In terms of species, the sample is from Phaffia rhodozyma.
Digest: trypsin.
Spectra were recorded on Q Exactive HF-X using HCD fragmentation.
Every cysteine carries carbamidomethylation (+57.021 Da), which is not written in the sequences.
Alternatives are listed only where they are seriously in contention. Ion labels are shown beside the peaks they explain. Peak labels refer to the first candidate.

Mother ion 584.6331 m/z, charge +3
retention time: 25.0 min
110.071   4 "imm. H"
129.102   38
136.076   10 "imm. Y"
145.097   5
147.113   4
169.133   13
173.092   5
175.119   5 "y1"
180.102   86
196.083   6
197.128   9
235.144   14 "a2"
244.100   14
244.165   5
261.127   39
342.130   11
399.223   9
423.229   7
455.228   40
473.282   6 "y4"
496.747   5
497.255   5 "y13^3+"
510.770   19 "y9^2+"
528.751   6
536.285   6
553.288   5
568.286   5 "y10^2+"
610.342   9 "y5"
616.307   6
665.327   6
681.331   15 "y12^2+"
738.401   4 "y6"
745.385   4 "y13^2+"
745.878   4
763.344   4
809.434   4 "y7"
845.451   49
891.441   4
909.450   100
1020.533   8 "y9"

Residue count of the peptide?
It has 15 residues.

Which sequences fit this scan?
YVKPEDPNAQHANLR (confidence 99%)